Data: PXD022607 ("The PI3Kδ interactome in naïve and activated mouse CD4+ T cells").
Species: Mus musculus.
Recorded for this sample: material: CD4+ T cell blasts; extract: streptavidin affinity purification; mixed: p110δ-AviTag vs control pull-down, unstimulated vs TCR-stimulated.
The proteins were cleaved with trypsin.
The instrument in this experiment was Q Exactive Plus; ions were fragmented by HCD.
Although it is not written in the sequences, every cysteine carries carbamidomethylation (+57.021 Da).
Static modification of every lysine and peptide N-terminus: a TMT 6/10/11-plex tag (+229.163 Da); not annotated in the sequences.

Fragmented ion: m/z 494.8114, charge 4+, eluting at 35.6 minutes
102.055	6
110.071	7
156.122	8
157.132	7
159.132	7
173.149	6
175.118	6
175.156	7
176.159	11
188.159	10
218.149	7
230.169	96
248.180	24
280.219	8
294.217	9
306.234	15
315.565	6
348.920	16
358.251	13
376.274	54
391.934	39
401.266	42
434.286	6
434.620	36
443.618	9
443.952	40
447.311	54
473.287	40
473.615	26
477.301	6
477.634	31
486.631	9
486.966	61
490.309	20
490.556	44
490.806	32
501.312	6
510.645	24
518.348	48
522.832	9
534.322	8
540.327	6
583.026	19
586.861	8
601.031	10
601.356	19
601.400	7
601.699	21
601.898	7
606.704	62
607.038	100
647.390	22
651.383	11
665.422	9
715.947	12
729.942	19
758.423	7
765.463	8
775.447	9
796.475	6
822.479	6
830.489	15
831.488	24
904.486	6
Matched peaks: 376.274 y1, 447.311 y2, 518.348 y3, 647.390 y4, 775.447 y5, 904.486 y6, 294.217 b1^2, 315.565 b2^3, 358.251 b3^3, 601.400 b4^2, 401.266 b4^3, 665.422 b5^2, 443.952 b5^3, 729.942 b6^2, 486.966 b6^3, 765.463 b7^2, 510.645 b7^3, 534.322 b8^3, 758.423 y5-NH3, 490.309 precursor-H2O^4, 490.556 precursor-NH3^4, 102.055 immonium E, 230.169 intact tag, 490.806 precursor-NH3^4+i, 601.898 b4^2+i
Possible sequences:
1. KKQEQEAAK, 0.99
Mods: only the fixed ones; Chemical formula: C76[13C]16H158N18[15N]4O24; Mass error: -3.7 ppm; Explained intensity: 49%; Species: Mus musculus; Residues whose order the peaks leave open: none